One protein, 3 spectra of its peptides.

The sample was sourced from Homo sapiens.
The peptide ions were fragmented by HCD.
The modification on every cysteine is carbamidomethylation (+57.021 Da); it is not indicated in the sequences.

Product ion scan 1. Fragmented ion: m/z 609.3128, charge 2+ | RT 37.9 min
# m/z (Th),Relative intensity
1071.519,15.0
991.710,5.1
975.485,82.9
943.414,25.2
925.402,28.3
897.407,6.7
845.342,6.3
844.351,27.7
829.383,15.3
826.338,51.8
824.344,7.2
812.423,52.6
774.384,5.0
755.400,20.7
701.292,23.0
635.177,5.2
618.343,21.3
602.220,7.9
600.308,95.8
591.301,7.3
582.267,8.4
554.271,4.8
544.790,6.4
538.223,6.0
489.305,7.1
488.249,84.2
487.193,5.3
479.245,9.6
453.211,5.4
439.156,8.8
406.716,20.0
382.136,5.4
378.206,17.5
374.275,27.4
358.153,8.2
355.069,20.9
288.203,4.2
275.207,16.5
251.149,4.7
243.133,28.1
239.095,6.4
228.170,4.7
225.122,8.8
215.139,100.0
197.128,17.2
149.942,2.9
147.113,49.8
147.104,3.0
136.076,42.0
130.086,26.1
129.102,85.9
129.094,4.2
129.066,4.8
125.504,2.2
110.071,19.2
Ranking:
* EIYGHEDVKK 0.99
Peaks accounted for: 147.113 y1, 275.207 y2, 374.275 y3, 489.305 y4, 618.343 y5, 755.400 y6, 378.206 y6++, 812.423 y7, 406.716 y7++, 975.485 y8, 488.249 y8++, 544.790 y9++, 243.133 b2, 844.351 b7, 943.414 b8, 1071.519 b9, 129.102 y1-H2O, 130.086 y1-NH3, 479.245 y8-H2O++, 225.122 b2-H2O, 582.267 b5-H2O, 826.338 b7-H2O, 925.402 b8-H2O, 215.139 a2, 600.308 precursor-H2O++, 228.170 internal VK, 358.153 internal YGH, 382.136 internal HED, 439.156 internal GHED, 487.193 internal YGHE, 110.071 imm(H), 136.076 imm(Y)

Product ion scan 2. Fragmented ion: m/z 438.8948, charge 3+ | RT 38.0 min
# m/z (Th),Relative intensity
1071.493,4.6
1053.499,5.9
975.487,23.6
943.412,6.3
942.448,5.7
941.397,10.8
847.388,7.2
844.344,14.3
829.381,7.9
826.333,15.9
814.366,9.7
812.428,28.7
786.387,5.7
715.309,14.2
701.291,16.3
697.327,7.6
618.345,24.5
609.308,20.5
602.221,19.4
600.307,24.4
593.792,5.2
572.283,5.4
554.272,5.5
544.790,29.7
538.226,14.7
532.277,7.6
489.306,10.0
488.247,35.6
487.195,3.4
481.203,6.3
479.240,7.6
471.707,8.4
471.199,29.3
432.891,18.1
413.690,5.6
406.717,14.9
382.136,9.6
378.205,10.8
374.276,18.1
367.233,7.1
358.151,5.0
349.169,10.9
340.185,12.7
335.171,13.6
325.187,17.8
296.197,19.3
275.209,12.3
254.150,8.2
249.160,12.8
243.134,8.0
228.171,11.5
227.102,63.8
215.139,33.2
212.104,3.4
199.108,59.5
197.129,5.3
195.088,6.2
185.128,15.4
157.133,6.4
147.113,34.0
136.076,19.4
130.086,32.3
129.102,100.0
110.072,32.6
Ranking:
* PEIYGHEDVKK 0.99
Peaks accounted for: 147.113 y1, 275.209 y2, 374.276 y3, 489.306 y4, 618.345 y5, 378.205 y6++, 812.428 y7, 406.717 y7++, 975.487 y8, 488.247 y8++, 544.790 y9++, 609.308 y10++, 227.102 b2, 340.185 b3, 697.327 b6, 349.169 b6++, 413.690 b7++, 941.397 b8, 471.199 b8++, 129.102 y1-H2O, 130.086 y1-NH3, 479.240 y8-H2O++, 600.307 y10-H2O++, 199.108 a2, 432.891 precursor-H2O+++, 195.088 internal GH, 215.139 internal EI-CO, 228.171 internal VK, 243.134 internal EI, 358.151 internal YGH, 382.136 internal HED, 481.203 internal HEDV, 487.195 internal YGHE, 110.072 imm(H), 136.076 imm(Y)

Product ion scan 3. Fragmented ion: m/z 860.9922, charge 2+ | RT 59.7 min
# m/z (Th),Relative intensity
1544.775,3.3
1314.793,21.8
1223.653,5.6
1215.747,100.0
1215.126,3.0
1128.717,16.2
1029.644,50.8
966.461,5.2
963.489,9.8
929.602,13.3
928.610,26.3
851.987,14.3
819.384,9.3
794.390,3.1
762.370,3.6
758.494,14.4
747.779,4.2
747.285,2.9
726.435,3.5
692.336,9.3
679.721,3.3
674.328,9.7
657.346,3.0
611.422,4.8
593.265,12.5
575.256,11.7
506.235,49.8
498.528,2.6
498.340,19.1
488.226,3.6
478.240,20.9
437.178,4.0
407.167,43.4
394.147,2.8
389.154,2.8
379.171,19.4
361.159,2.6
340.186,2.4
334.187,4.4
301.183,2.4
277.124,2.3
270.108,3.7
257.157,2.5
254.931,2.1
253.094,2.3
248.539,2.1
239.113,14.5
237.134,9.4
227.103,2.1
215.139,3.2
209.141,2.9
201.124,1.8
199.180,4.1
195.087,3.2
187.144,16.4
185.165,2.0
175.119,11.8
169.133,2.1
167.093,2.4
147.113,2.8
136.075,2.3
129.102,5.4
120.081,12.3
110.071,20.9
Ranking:
* PGDHVSVTGIFLPILR 0.99
Peaks accounted for: 175.119 y1, 498.340 y4, 611.422 y5, 758.494 y6, 1029.644 y9, 1128.717 y10, 1215.747 y11, 726.435 y13++, 270.108 b3, 407.167 b4, 506.235 b5, 593.265 b6, 692.336 b7, 963.489 b10, 1223.653 b12, 389.154 b4-H2O, 488.226 b5-H2O, 575.256 b6-H2O, 674.328 b7-H2O, 379.171 a4, 478.240 a5, 851.987 precursor-H2O++, 201.124 internal VT, 209.141 internal HV-CO, 237.134 internal HV, 253.094 internal DH, 110.071 imm(H), 120.081 imm(F)

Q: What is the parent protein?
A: DNA replication licensing factor MCM7 (MCM7, P33993).

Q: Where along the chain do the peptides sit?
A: PGDHVSVTGIFLPILR (267-282), PEIYGHEDVKK (342-352), EIYGHEDVKK (343-352).

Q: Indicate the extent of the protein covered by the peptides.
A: Residues covered: 27; residues in the protein: 719; coverage: 4%.